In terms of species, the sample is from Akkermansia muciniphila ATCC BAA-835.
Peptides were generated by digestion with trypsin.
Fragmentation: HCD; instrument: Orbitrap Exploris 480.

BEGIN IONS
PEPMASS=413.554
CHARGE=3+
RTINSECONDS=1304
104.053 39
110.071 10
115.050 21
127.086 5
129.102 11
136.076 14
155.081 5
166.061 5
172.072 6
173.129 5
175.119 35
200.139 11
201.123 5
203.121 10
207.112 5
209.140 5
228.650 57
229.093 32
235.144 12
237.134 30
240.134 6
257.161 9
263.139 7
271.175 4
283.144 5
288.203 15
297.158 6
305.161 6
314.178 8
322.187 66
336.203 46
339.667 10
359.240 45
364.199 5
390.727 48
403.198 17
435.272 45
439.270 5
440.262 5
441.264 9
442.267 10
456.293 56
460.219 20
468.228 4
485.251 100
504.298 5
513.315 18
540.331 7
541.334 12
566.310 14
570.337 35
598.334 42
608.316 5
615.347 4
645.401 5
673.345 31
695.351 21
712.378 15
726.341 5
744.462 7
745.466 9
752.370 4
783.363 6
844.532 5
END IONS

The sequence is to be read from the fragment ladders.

The precursor, m/z 413.554 with charge state 3+, has neutral mass 1237.640 Da.

y series (read from the C-terminus; start 19.018, water plus a proton):
y1 175.119: +156.101 = R
y2 288.203: +113.084 = L/I
y3 359.240: +71.037 = A
y4 456.293: +97.053 = P
y5 513.315: +57.022 = G
y6 570.337: +57.022 = G
y7 673.345: +103.008 = C
Going from the last y ion to the whole peptide (MH+): 565.30 = an unread stretch

From the N-terminus, the b series, with one proton (1.007) as its origin:
b2 237.134: +236.127 = a gap, perhaps H + V
b3 336.203: +99.069 = V
b4 435.272: +99.069 = V
b5 566.310: +131.038 = M
b7 726.341: +160.031 = a gap, perhaps C + G
b8 783.363: +57.022 = G

What the steps support is {236.127}VVMCGGPALR; they leave the rest open. Mass does not tell L from I, so L stands for either.

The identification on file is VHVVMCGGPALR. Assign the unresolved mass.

VH accounts for the 236.127 gap (calc. 236.127).
Its calculated mass is 1237.642 Da, and the precursor gives 1237.640.

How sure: 99%
Fragment annotation: 104.053 is immonium M, 110.071 is immonium H, 115.050 is internal-GG, 127.086 is internal-GP-CO, 155.081 is internal-GP, 175.119 is y1, 209.140 is a2, 228.650 is y4^2, 237.134 is b2, 257.161 is y5^2, 271.175 is y2-NH3, 288.203 is y2, 336.203 is b3, 359.240 is y3, 435.272 is b4, 439.270 is y4-NH3, 456.293 is y4, 513.315 is y5, 566.310 is b5, 570.337 is y6, 673.345 is y7, 726.341 is b7, 783.363 is b8